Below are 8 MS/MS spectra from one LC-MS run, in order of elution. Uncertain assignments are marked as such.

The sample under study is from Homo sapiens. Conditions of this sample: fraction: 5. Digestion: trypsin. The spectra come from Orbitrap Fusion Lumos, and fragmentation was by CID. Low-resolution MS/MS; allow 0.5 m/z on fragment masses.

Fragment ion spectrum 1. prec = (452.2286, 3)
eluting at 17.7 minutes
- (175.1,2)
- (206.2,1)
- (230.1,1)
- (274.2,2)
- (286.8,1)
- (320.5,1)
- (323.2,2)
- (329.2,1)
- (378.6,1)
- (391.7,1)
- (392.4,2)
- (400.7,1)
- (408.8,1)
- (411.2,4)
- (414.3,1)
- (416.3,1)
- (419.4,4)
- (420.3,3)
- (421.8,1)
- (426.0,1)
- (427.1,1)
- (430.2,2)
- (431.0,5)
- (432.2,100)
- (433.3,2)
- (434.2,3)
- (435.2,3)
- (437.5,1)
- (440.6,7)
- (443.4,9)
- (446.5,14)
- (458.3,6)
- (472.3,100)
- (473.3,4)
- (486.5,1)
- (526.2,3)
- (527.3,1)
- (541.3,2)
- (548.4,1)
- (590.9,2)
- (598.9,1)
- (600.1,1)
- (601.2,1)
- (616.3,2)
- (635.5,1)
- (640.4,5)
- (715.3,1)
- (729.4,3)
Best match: (tmt)-VEPC(cam)NDHVR
Match probability: 0.90
Identified fragments:
- 472.3: b6(2+)
- 446.5: parent-H2O(3+)
- 458.3: b2
- 640.4: y5
- 411.2: y3
- 526.2: y4
- 175.1: y1
- 541.3: b7(2+)
- 430.2: a2

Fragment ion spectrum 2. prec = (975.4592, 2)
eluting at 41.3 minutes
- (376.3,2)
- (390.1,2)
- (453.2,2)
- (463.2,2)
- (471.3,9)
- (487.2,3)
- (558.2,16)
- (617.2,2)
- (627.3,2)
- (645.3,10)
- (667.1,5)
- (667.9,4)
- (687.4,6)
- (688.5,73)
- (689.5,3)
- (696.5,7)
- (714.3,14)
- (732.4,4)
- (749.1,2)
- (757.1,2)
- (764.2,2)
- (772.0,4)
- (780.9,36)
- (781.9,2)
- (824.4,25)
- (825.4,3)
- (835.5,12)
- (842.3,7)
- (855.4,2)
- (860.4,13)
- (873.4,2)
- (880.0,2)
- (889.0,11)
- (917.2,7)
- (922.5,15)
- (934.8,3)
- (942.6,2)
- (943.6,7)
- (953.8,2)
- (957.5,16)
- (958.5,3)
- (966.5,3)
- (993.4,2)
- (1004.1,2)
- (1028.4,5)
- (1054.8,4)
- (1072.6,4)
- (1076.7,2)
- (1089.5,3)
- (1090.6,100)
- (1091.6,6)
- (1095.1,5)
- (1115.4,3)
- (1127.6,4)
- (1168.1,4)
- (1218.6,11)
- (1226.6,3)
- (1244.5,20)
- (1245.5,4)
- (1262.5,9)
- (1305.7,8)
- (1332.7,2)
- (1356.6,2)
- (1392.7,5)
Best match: (ac)-MESPASSQPASM(ox)PQSK(tmt)
Match probability: 0.99
Identified fragments:
- 1090.6: y8
- 688.5: y4
- 780.9: y13(2+)
- 824.4: y14(2+)
- 1244.5: b12-H2O
- 558.2: b5
- 957.5: b9
- 922.5: y6
- 714.3: b7-H2O
- 860.4: b8
- 835.5: y5
- 889.0: y15(2+)
- 1218.6: y9
- 645.3: b6
- 1262.5: b12
- 1305.7: y10
- 842.3: b8-H2O
- 1091.6: y8 M+1
- 1392.7: y11
- 1028.4: b10
- 1072.6: y8-H2O
- 689.5: y4 M+1
- 958.5: b9 M+1
- 487.2: b4
- 1115.4: b11
- 966.5: parent-H2O(2+)
- 617.2: a6
- 627.3: b6-H2O
- 390.1: b3
- 463.2: y2
- 376.3: y1

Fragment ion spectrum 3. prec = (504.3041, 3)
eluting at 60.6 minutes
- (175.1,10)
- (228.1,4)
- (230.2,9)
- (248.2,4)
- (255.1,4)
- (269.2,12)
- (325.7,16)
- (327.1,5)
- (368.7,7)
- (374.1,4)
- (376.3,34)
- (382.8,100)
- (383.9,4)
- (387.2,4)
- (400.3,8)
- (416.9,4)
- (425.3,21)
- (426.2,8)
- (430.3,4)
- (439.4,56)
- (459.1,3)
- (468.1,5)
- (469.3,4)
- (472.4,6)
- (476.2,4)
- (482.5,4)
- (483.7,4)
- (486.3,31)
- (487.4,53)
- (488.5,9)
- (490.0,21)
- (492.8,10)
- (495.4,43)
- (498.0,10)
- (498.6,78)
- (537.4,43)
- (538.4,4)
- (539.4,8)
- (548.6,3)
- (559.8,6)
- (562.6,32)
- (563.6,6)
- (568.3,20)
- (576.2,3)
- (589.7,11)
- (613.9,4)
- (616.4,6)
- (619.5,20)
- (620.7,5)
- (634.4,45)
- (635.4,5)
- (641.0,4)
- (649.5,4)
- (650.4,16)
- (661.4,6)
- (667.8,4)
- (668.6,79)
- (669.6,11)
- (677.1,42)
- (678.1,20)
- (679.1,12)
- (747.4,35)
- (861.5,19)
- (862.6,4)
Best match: (tmt)-AVHINLEEK(tmt)
Match probability: 0.99
Identified fragments:
- 382.8: b5(2+)
- 498.6: parent-H2O(3+)
- 439.4: b6(2+)
- 487.4: y2-H2O or y6(2+)
- 634.4: y3
- 537.4: b3
- 747.4: y4
- 376.3: y1
- 568.3: b8(2+)
- 861.5: y5
- 325.7: b4(2+)
- 650.4: b4
- 269.2: b3(2+)
- 400.3: b2
- 616.4: y3-H2O
- 635.4: y3 M+1
- 538.4: b3 M+1
- 862.6: y5 M+1

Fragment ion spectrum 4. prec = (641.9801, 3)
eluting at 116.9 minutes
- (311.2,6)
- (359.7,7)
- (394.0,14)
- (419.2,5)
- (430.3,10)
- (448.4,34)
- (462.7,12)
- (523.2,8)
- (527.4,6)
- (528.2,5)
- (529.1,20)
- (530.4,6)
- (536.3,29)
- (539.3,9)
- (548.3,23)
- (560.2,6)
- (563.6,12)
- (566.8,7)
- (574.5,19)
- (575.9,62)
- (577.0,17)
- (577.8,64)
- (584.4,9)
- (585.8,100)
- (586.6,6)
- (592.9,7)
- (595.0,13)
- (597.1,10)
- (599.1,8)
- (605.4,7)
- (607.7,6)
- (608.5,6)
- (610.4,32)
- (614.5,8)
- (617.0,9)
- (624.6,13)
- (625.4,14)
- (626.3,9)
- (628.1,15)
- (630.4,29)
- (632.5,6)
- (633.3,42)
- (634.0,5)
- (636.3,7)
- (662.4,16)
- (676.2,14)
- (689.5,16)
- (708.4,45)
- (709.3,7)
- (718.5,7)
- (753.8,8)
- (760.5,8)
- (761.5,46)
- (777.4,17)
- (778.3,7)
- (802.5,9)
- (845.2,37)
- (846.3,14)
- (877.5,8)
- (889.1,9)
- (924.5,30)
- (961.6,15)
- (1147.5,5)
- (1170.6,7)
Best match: (tmt)-IFDLQDWTQEDER
Match probability: 0.99
Identified fragments:
- 548.3: y4
- 574.5: b7(2+)
- 777.4: y6
- 961.6: b6
- 676.2: y5
- 595.0: y9-H2O(2+)
- 753.8: b10(2+)
- 605.4: b3
- 718.5: b4
- 636.3: parent-H2O(3+)
- 778.3: y6 M+1
- 530.4: y4-H2O
- 1147.5: b7
- 419.2: y3

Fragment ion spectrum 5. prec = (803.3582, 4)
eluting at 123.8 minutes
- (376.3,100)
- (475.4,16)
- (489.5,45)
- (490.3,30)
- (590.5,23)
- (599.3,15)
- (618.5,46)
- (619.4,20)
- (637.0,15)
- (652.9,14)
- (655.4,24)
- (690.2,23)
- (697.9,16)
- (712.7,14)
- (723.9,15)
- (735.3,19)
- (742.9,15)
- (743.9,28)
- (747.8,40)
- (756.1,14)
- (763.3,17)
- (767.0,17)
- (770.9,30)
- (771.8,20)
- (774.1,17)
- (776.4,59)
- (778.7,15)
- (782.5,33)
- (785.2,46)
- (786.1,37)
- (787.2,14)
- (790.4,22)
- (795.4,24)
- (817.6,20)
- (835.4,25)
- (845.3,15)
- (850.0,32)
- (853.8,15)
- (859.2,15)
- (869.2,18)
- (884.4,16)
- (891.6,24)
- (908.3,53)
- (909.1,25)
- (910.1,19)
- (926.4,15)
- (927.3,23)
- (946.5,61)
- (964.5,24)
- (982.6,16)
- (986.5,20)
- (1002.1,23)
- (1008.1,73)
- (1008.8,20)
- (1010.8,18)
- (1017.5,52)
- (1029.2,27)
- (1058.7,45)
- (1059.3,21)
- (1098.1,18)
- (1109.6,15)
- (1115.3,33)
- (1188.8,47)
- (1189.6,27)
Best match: (ac)-M(ox)EDSMDM(ox)DMSPLRPQNYLFGC(cam)ELK(tmt)
Match probability: 0.30
Lower-ranked matches: (ac)-M(ox)EDSM(ox)DMDMSPLRPQNYLFGC(cam)ELK(tmt) (0.25); (ac)-MEDSM(ox)DM(ox)DMSPLRPQNYLFGC(cam)ELK(tmt) (0.20); (ac)-M(ox)EDSMDMDM(ox)SPLRPQNYLFGC(cam)ELK(tmt) (0.15); other (0.10)
Same sequence; the site is what is uncertain.
Identified fragments for the leading candidate:
- 376.3: y1
- 1008.1: y23(3+)
- 1188.8: b19(2+)
- 618.5: y3
- 489.5: y2
- 1058.7: b17(2+)
- 1115.3: b18(2+)
- 1029.2: b8
- 835.4: y5
- 964.5: y6-H2O
- 619.4: y3 M+1
- 982.6: y6 or y14(2+)

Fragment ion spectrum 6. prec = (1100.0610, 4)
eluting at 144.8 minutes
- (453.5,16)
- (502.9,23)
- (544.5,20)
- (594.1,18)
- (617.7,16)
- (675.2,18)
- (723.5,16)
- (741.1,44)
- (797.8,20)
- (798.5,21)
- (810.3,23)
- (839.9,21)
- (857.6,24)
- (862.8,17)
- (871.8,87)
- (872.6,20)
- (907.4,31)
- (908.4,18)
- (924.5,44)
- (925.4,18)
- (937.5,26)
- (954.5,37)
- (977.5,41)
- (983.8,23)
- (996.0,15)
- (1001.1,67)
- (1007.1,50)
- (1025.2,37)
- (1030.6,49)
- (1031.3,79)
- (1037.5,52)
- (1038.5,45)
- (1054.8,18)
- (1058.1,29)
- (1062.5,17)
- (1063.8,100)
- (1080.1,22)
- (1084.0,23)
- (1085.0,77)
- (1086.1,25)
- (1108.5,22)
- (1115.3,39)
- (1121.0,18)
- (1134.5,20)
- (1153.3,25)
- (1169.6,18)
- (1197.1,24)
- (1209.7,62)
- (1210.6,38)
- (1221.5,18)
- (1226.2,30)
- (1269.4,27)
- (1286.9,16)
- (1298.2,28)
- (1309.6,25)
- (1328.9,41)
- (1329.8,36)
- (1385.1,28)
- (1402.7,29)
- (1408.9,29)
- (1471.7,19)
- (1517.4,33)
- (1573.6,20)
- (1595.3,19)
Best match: (tmt)-AALPSHVVTM(ox)LDNFPTNLHPMSQLSAAVTALNSESNFAR
Match probability: 0.90
Identified fragments:
- 1063.8: b28(3+)
- 871.8: b14(2+)
- 1209.7: y11
- 1037.5: y9
- 1007.1: b26(3+)
- 1030.6: b27(3+)
- 924.5: y8
- 741.1: b12(2+)
- 1328.9: y25(2+)
- 1210.6: y11 M+1
- 954.5: b24(3+)
- 1385.1: b37(3+)
- 1084.0: b18(2+)
- 810.3: y7
- 502.9: b8(2+)
- 1108.5: y10
- 1573.6: y29(2+)
- 594.1: y5
- 925.4: y8 M+1
- 723.5: y6
- 453.5: b7(2+)

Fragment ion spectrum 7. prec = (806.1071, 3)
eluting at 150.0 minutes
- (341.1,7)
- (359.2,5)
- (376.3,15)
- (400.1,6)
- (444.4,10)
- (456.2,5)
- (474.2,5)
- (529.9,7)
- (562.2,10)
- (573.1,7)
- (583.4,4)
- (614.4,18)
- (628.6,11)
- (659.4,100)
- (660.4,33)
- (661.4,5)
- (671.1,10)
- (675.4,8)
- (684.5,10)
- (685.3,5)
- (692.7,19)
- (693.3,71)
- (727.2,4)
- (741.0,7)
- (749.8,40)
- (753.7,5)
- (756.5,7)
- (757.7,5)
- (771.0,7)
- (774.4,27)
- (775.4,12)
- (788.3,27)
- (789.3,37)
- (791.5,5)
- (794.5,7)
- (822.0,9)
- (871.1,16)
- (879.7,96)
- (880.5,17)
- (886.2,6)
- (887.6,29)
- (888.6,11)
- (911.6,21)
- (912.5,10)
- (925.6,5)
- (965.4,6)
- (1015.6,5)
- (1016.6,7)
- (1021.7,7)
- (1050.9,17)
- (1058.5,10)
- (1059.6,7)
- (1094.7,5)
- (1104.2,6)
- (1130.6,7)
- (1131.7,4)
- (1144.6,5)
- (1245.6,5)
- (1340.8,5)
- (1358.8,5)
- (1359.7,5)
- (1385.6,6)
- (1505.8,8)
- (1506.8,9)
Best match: (tmt)-SPFNLVQETLFHDPWK(tmt)
Match probability: 0.99
Identified fragments:
- 659.4: y3
- 879.7: b13(2+)
- 660.4: y3 M+1
- 887.6: b6
- 774.4: y4
- 788.3: b5
- 911.6: y5
- 614.4: b9-H2O(2+)
- 1050.9: y15(2+)
- 376.3: y1
- 775.4: y4 M+1
- 888.6: b6 M+1
- 1058.5: y6
- 912.5: y5 M+1
- 444.4: b6(2+)
- 671.1: b10-H2O(2+)
- 1506.8: b11 M+1
- 822.0: b12(2+)
- 1505.8: b11
- 675.4: b4
- 529.9: y6(2+)
- 1059.6: y6 M+1
- 1245.6: b9
- 1015.6: b7
- 359.2: y1-NH3
- 456.2: y5(2+)
- 1340.8: b10-H2O
- 1358.8: b10
- 1144.6: b8
- 1359.7: b10 M+1

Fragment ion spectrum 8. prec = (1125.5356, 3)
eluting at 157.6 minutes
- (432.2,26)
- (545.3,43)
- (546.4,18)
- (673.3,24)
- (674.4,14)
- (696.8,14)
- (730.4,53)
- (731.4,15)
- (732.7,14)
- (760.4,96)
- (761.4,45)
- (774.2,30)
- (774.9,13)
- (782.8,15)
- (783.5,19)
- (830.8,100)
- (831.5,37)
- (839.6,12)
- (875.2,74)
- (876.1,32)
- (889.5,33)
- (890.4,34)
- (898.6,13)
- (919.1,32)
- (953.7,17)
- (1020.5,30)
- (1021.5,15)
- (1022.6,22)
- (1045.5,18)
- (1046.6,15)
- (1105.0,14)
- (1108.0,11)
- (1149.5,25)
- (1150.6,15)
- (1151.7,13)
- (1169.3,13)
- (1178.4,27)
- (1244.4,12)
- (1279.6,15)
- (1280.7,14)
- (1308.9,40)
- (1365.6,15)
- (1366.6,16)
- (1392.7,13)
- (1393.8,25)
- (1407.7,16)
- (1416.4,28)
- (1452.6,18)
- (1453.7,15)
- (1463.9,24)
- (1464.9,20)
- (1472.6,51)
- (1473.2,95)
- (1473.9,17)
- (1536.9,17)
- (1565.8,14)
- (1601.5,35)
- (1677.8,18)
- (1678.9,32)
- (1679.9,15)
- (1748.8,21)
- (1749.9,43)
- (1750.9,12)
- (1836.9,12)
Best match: (tmt)-GEGQEPAFSFLATLASSSSEEMESQLQER
Match probability: 0.99
Identified fragments:
- 760.4: y6
- 875.2: b15(2+)
- 730.4: b5
- 1472.6: b26(2+)
- 761.4: y6 M+1
- 545.3: y4
- 889.5: y7
- 1020.5: y8
- 1178.4: b21(2+)
- 432.2: y3
- 1149.5: y9
- 673.3: y5
- 1748.8: b15
- 546.4: y4 M+1
- 1045.5: b8
- 1452.6: y12
- 1677.8: b14
- 1366.6: y11 M+1
- 1046.6: b8 M+1
- 1150.6: y9 M+1
- 1365.6: y11
- 1453.7: y12 M+1
- 731.4: b5 M+1
- 1021.5: y8 M+1
- 1279.6: b10
- 674.4: y5 M+1
- 1280.7: b10 M+1
- 1392.7: b11
- 1169.3: b21-H2O(2+)
- 898.6: b7
- 839.6: b14(2+)